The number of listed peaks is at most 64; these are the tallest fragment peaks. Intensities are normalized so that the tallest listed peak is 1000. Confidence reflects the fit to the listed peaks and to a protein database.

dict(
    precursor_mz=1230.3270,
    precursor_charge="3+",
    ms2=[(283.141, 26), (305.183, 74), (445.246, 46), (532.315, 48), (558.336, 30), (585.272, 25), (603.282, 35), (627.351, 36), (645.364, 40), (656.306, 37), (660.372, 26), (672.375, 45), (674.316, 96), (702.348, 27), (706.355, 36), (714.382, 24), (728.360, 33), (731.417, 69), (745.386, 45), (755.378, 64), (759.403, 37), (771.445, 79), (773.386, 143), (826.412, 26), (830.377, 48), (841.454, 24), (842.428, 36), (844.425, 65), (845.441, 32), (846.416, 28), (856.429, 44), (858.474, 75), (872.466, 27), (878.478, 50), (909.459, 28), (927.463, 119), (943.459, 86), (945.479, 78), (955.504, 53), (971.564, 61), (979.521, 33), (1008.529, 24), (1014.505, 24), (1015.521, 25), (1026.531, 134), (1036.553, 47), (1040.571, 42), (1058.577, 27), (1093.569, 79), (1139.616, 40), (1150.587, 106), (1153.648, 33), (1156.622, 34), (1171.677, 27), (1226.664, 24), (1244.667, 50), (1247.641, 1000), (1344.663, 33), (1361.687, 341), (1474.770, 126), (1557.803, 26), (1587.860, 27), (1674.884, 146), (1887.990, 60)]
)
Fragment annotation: 305.183 [y(3)] | 445.246 [int(PSFL)] | 532.315 [y(5)] | 585.272 [b(6)-H2O] | 603.282 [b(6)] | 656.306 [b(7)-H2O] | 660.372 [y(6)] | 672.375 [int(PSFLIN)] | 674.316 [b(7)] | 714.382 [y(7)-NH3] | 731.417 [y(7)] | 755.378 [b(8)-H2O] | 773.386 [b(8)] | 826.412 [b(9)-H2O] | 844.425 [b(9)] | 878.478 [y(8)] | 927.463 [b(10)-H2O] | 945.479 [b(10)] | 979.521 [y(9)] | 1026.531 [b(11)-H2O] | 1036.553 [y(10)] | 1093.569 [y(11)] | 1139.616 [b(12)-H2O] | 1150.587 [y(12)] | 1226.664 [b(13)-H2O] | 1244.667 [b(13)] | 1247.641 [y(13)] | 1344.663 [y(14)-NH3] | 1361.687 [y(14)] | 1474.770 [y(15)] | 1557.803 [b(16)-H2O] | 1587.860 [y(16)] | 1674.884 [y(17)] | 1887.990 [y(19)]
Peptide candidates: {"ALGETMAVATVLSPSFLINVSLLNPGGGTFAQNIASK": "99%"}
Mods: none; Chemical formula: C165H270N42O51S; Calculated monoisotopic mass: 3687.9546 Da; Precursor error: +1.2 ppm; Matched intensity: 74%; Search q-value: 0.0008; From protein: Phosphate transport system permease protein (pstC, A0ABY3Z1I2); Residues whose order the peaks leave open: A1-M6, V11-S13, P14-I18, N19-V20, N33-I34, A35-K37

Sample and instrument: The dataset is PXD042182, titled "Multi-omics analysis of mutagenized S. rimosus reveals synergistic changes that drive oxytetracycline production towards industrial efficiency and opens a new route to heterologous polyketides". Organism of origin: Streptomyces rimosus subsp. rimosus. The sample: material: cells. Enzyme used for proteolysis: trypsin. The experiment used Q Exactive HF as its mass spectrometer. Fragments with a clear isotope pattern were recalculated as singly charged ions.